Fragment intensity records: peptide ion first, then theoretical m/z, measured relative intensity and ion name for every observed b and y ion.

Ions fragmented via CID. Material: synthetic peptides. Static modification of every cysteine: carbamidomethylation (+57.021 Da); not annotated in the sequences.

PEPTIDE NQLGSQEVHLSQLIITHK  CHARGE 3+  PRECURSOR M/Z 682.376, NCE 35
mz:243.109 int:7 (b2)
mz:284.172 int:1 (y2)
mz:306.197 int:1 (y5++)
mz:356.193 int:7 (b3)
mz:362.739 int:1 (y6++)
mz:385.219 int:2 (y3)
mz:413.214 int:1 (b4)
mz:426.769 int:1 (y7++)
mz:470.285 int:1 (y8++)
mz:497.241 int:1 (b9++)
mz:498.303 int:2 (y4)
mz:500.246 int:1 (b5)
mz:526.827 int:1 (y9++)
mz:553.783 int:1 (b10++)
mz:595.356 int:3 (y10++)
mz:597.299 int:1 (b11++)
mz:611.388 int:2 (y5)
mz:628.305 int:1 (b6)
mz:644.890 int:5 (y11++)
mz:661.328 int:1 (b12++)
mz:709.412 int:4 (y12++)
mz:717.870 int:2 (b13++)
mz:724.472 int:1 (y6)
mz:757.348 int:1 (b7)
mz:773.441 int:4 (y13++)
mz:774.412 int:2 (b14++)
mz:816.957 int:11 (y14++)
mz:830.954 int:1 (b15++)
mz:852.530 int:1 (y7)
mz:856.416 int:1 (b8)
mz:881.478 int:1 (b16++)
mz:902.010 int:100 (y16++)
mz:939.562 int:1 (y8)
mz:966.039 int:1 (y17++)
mz:993.475 int:1 (b9)
mz:1052.646 int:1 (y9)
mz:1106.559 int:1 (b10)
mz:1189.705 int:1 (y10)
mz:1193.591 int:1 (b11)
mz:1288.774 int:1 (y11)
mz:1321.650 int:1 (b12)
mz:1417.816 int:1 (y12)
mz:1434.734 int:1 (b13)
mz:1545.875 int:1 (y13)
mz:1761.949 int:1 (b16)

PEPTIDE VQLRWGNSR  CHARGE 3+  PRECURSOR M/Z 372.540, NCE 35
mz:131.579 int:1 (y2++)
mz:175.119 int:2 (y1)
mz:188.601 int:1 (y3++)
mz:217.111 int:1 (y4++)
mz:228.134 int:20 (b2)
mz:249.163 int:1 (b4++)
mz:262.151 int:1 (y2)
mz:310.151 int:1 (y5++)
mz:341.218 int:1 (b3)
mz:342.203 int:1 (b5++)
mz:376.194 int:1 (y3)
mz:388.202 int:5 (y6++)
mz:433.215 int:1 (y4)
mz:444.744 int:100 (y7++)
mz:471.251 int:1 (b8++)
mz:497.319 int:1 (b4)
mz:508.773 int:52 (y8++)
mz:619.295 int:1 (y5)
mz:740.420 int:1 (b6)

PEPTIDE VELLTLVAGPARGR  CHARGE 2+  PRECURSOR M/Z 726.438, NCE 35
mz:229.118 int:8 (b2)
mz:232.140 int:3 (y2)
mz:342.202 int:11 (b3)
mz:388.242 int:2 (y3)
mz:392.233 int:3 (y8++)
mz:448.775 int:4 (y9++)
mz:455.286 int:5 (b4)
mz:459.279 int:2 (y4)
mz:499.299 int:10 (y10++)
mz:555.841 int:4 (y11++)
mz:556.331 int:13 (y5)
mz:556.334 int:13 (b5)
mz:610.872 int:5 (b12++)
mz:612.383 int:100 (y12++)
mz:613.353 int:34 (y6)
mz:639.382 int:3 (b13++)
mz:669.418 int:12 (b6)
mz:676.904 int:10 (y13++)
mz:684.390 int:29 (y7)
mz:768.487 int:4 (b7)
mz:783.458 int:14 (y8)
mz:839.524 int:3 (b8)
mz:896.542 int:9 (y9)
mz:896.545 int:9 (b9)
mz:993.598 int:3 (b10)
mz:997.590 int:9 (y10)
mz:1064.635 int:1 (b11)
mz:1110.674 int:3 (y11)
mz:1220.736 int:7 (b12)
mz:1223.758 int:2 (y12)
mz:1277.758 int:7 (b13)